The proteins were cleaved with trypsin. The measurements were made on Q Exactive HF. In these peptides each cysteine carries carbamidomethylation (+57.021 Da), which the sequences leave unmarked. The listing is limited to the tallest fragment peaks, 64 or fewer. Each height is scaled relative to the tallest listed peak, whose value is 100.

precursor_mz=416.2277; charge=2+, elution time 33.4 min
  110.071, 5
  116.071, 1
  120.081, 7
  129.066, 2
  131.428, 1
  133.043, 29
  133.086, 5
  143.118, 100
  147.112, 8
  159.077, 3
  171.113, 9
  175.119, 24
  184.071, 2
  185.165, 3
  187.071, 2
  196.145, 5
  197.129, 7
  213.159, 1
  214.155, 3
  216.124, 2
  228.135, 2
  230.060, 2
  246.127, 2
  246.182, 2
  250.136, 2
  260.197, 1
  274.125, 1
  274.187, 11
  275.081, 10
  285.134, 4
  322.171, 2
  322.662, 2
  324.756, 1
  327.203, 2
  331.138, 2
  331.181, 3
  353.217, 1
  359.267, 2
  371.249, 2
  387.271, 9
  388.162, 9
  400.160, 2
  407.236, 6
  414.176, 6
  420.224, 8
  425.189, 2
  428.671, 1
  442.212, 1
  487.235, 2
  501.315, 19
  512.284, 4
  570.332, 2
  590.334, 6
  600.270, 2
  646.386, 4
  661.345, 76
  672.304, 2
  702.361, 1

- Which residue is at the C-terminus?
  Arginine (R)

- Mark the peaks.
  175.119 is y1 +R, 274.187 is y2 +V, 387.271 is y3 +L, 501.315 is y4 +N, 661.345 is y5 +C, 171.113 is b2 +GI, 322.662 is y5-NH3^2, 143.118 is a2, 185.165 is int LV-CO, 213.159 is int LV, 228.135 is int NL, 275.081 is int CN, 327.203 is int NLV, 388.162 is int ICN, 487.235 is int CNLV, 133.043 is immonium C(cam)

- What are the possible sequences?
  GICNLVR
Posterior probability: 0.98